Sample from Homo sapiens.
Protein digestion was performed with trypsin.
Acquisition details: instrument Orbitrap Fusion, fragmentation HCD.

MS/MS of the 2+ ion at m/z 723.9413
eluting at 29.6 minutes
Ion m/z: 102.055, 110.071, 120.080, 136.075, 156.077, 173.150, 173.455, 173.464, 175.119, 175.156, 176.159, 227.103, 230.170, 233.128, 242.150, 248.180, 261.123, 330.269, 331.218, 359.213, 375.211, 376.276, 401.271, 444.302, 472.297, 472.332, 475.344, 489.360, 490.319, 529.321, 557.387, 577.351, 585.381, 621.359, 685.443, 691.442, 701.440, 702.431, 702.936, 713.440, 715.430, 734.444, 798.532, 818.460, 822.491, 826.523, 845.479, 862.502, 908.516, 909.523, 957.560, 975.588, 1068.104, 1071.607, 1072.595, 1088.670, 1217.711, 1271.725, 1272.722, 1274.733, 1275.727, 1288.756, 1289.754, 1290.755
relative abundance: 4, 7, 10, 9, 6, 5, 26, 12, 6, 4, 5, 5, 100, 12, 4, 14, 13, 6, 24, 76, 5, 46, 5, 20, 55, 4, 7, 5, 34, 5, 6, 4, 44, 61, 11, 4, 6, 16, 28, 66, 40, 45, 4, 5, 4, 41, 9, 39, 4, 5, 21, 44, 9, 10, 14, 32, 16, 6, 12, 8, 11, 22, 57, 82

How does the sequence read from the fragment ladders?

The precursor ion at m/z 723.9413 carries charge 2+, so its neutral mass is 1445.868 Da.

y ions: C-terminus first, starting mass water plus a proton (19.018):
y1 376.276: +357.258 = K(+229.16)
y2 490.319: +114.043 = N
y3 621.359: +131.040 = M
y4 734.444: +113.085 = L/I
y5 862.502: +128.058 = Q
y6 975.588: +113.086 = L/I
y7 1088.670: +113.082 = L/I
What remains between the final y ion and the whole peptide (MH+)? 358.21 = E with the terminal +229.16

The b-ion series, read from the N-terminus, with a start of 1.007 (one proton):
b1 359.213: +358.206 = E with the terminal +229.16
b2 472.297: +113.084 = L/I
b3 585.381: +113.084 = L/I
b4 713.440: +128.059 = Q
b5 826.523: +113.083 = L/I
b6 957.560: +131.037 = M
b7 1071.607: +114.047 = N
Step from the final b ion to the whole peptide (MH+ - H2O): 357.26 = K(+229.16)

The peptide matched here is [TMT6plex]-EILQIMNK[TMT6plex]; its mass is calculated as 1445.868 Da. The mass differences alone cannot distinguish L from I.

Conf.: 99%
Peak labels:
102.055 imm E
230.170 whole tag
242.150 int. LQ
331.218 a_1
359.213 b_1
376.276 y_1
444.302 a_2
472.297 b_2
490.319 y_2
557.387 a_3
585.381 b_3
621.359 y_3
685.443 a_4
713.440 b_4
715.430 precursor-NH3++
734.444 y_4
798.532 a_5
826.523 b_5
845.479 y_5-NH3
862.502 y_5
957.560 b_6
975.588 y_6
1071.607 b_7
1088.670 y_7